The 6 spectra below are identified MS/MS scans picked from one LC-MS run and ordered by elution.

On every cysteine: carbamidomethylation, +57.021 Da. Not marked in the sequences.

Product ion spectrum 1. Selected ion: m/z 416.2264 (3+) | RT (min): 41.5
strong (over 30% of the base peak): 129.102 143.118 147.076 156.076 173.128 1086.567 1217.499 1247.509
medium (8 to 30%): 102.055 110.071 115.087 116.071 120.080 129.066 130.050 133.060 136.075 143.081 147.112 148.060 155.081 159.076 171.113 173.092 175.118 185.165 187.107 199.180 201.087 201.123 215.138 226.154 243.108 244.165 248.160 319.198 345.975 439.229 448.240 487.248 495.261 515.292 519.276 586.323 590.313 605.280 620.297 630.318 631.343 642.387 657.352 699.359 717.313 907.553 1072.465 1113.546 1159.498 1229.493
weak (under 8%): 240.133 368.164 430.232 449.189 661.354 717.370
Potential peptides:
1. AVKSAEAAAEATK | 0.99
Calculated mass: 1245.6565 Da
Fragment assignments: 102.055 [immonium E] | 116.071 [y2-NH3++] | 129.102 [y1-H2O] | 143.118 [a2] | 147.112 [y1] | 171.113 [b2] | 248.160 [y2] | 319.198 [y3] | 430.232 [y4-H2O] | 448.240 [y4] | 519.276 [y5] | 586.323 [b6] | 590.313 [y6] | 657.352 [b7] | 661.354 [y7]

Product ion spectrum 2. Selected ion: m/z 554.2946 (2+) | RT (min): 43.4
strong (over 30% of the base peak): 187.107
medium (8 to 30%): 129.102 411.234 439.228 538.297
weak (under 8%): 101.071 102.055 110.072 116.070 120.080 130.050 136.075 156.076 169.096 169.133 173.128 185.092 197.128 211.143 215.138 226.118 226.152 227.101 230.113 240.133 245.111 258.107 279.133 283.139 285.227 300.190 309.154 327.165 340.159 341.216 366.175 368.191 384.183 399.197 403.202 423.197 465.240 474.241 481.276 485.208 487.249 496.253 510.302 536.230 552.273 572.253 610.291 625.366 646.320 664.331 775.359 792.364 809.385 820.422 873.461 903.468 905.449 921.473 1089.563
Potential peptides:
1. VPGAGGVPGAGTPA | 0.90
Calculated mass: 1106.5720 Da
Fragment assignments: 169.096 [y2-H2O] | 169.133 [a2] | 187.107 [y2] | 197.128 [b2] | 226.118 [internal PGA] | 226.152 [a3] | 230.113 [internal AGT] | 283.139 [internal PGAG] | 327.165 [y4-H2O] | 340.159 [internal PGAGG] | 384.183 [internal PGAGT] | 411.234 [a6] | 439.228 [b6] | 510.302 [a7] | 538.297 [b7] | 552.273 [y7-H2O] | 820.422 [b11] | 903.468 [b12-H2O] | 921.473 [b12]

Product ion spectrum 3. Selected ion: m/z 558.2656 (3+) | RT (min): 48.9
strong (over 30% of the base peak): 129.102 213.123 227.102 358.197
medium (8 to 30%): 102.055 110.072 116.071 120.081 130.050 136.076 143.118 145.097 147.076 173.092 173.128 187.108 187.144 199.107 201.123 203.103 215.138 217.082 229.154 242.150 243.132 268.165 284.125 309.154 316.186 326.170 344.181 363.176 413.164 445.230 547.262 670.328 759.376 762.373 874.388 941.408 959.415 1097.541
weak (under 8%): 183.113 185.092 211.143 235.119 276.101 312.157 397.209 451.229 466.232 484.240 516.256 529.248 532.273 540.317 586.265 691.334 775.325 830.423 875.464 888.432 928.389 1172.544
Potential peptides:
1. ATLSEPGEEPQHPSPP | 0.90
Calculated mass: 1671.7740 Da
Fragment assignments: 102.055 [immonium E] | 110.072 [immonium H] | 116.071 [y1] | 145.097 [a2] | 173.092 [b2] | 213.123 [y2] | 268.165 [b3-H2O] | 284.125 [internal EPG] | 363.176 [internal PQH] | 397.209 [y4] | 413.164 [internal EPGE] | 484.240 [b5-H2O] | 516.256 [y5-H2O] | 547.262 [internal PQHPS] | 586.265 [y11++] | 759.376 [y7] | 888.432 [y8]

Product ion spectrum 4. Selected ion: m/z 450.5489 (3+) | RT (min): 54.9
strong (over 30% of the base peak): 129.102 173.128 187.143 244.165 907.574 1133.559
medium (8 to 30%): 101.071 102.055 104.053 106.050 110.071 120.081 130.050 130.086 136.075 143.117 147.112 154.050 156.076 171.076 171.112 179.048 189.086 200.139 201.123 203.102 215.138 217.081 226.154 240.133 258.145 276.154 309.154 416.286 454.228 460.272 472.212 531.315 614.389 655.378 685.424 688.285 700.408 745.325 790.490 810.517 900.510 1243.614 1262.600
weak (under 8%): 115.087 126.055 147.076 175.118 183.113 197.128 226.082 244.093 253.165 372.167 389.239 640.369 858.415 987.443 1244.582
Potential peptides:
1. SEAREDMAALEK | 0.99
Calculated mass: 1348.6293 Da
Fragment assignments: 102.055 [immonium E] | 104.053 [immonium M] | 129.102 [y1-H2O] | 130.086 [y1-NH3] | 147.112 [y1] | 189.086 [a2] | 217.081 [b2] | 258.145 [y2-H2O] | 276.154 [y2] | 389.239 [y3] | 460.272 [y4] | 472.212 [internal ARED] | 531.315 [y5] | 688.285 [b6] | 1133.559 [y10] | 1244.582 [y11-H2O] | 1262.600 [y11]

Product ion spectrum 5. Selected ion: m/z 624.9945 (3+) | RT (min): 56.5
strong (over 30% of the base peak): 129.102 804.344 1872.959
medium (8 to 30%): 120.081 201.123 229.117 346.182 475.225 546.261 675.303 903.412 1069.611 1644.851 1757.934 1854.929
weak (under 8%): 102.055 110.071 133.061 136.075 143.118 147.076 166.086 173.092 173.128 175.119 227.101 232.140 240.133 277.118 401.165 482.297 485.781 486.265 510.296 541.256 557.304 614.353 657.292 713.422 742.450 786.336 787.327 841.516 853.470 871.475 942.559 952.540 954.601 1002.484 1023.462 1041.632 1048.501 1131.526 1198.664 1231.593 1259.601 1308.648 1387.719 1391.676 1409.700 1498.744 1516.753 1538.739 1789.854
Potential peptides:
1. DLKEKKEVVEEAENGR | 0.99
Calculated mass: 1871.9589 Da
Fragment assignments: 102.055 [immonium E] | 175.119 [y1] | 201.123 [a2] | 229.117 [b2] | 232.140 [y2] | 346.182 [y3] | 475.225 [y4] | 485.781 [b8++] | 546.261 [y5] | 614.353 [b5] | 657.292 [y6-H2O] | 675.303 [y6] | 742.450 [b6] | 786.336 [y7-H2O] | 787.327 [y7-NH3] | 804.344 [y7] | 853.470 [b7-H2O] | 903.412 [y8] | 952.540 [b8-H2O] | 1002.484 [y9] | 1041.632 [a9] | 1069.611 [b9] | 1131.526 [y10] | 1198.664 [b10] | 1387.719 [y12] | 1498.744 [y13-H2O] | 1516.753 [y13] | 1644.851 [y14] | 1757.934 [y15] | 1872.959 [precursor]

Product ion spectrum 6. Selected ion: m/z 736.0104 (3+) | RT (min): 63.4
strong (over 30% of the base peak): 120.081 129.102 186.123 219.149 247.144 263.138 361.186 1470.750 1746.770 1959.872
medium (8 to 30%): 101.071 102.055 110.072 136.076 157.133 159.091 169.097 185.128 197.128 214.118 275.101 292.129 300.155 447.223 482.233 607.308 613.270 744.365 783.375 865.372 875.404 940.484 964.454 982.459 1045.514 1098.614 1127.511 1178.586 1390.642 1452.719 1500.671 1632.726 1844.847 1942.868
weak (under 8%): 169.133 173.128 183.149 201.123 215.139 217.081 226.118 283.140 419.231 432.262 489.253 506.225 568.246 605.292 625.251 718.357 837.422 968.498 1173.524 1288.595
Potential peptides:
1. FVNVNDQTNEGIMHESKPF | 0.99
Calculated mass: 2205.0161 Da
Fragment assignments: 101.071 [immonium Q] | 102.055 [immonium E] | 110.072 [immonium H] | 120.081 [immonium F] | 186.123 [internal VN-CO] | 214.118 [internal VN] | 217.081 [internal ES] | 219.149 [a2] | 247.144 [b2] | 263.138 [y2] | 300.155 [internal EGI] | 361.186 [b3] | 482.233 [internal HESK] | 607.308 [y5] | 744.365 [y6] | 865.372 [y15-NH3++] | 875.404 [y7] | 1045.514 [y9] | 1288.595 [y11] | 1500.671 [y13-NH3] | 1632.726 [y14] | 1746.770 [y15] | 1942.868 [y17-NH3] | 1959.872 [y17]

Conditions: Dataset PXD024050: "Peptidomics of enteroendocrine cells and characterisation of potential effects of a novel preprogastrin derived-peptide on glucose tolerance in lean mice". The sample analysed here came from Mus musculus. These are peptides measured without any protease digest. MS/MS acquired on Q Exactive.